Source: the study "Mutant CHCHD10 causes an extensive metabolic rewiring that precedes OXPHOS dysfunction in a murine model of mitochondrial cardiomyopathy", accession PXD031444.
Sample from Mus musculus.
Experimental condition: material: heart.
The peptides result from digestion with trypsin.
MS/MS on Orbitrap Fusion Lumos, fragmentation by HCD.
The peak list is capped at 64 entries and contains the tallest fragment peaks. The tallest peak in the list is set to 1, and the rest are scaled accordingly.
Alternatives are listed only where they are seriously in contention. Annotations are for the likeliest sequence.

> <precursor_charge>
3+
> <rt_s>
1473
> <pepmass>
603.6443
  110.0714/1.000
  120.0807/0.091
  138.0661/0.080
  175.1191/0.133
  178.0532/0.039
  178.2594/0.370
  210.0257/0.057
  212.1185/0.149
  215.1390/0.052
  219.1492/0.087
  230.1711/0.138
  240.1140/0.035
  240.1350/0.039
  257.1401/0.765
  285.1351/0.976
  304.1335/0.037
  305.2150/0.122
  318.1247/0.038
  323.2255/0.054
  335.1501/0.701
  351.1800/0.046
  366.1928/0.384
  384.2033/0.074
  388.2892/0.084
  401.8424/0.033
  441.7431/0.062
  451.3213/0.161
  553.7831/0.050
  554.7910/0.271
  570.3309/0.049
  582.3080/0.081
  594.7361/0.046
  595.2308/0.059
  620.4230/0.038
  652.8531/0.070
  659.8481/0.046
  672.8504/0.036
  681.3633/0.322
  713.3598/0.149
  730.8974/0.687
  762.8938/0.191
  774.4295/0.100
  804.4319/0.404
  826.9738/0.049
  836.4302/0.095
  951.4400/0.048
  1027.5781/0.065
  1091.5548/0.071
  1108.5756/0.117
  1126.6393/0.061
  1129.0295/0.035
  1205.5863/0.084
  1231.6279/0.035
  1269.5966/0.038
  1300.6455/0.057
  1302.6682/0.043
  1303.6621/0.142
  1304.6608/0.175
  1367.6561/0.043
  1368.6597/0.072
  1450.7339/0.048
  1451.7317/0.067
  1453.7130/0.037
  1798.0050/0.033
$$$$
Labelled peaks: y1 175.1191 | y2 335.1501 | y4²⁺ 441.7431 | y6 1108.5756 | y6²⁺ 554.7910 | y9²⁺ 713.3598 | y10²⁺ 762.8938 | y11²⁺ 836.4302 | b2 285.1351 | b3 384.2033 | b6²⁺ 351.1800 | y2-NH3 318.1247 | y6-NH3 1091.5548 | y9-CH4SO²⁺ 681.3633 | y10-CH4SO²⁺ 730.8974 | y11-CH4SO²⁺ 804.4319 | b3-H2O 366.1928 | a2 257.1401 | parent-CH4SO³⁺ 582.3080 | internal VGM[Oxidation] 304.1335 | internal PEK[TMTpro]D 774.4295 | Imm-H 110.0714 | Imm-F 120.0807 | intact tag 305.2150
Possible identities:
#1 HFVGM[Oxidation]LPEK[TMTpro]DC[Carbamidomethyl]R (0.99)
Mass error: +4.2 ppm | Cleavages seen: 7 of 11 | Measured neutral mass: 1807.911 Da | Stretches of unproven order: G4-L6, P7-E8, K9-D10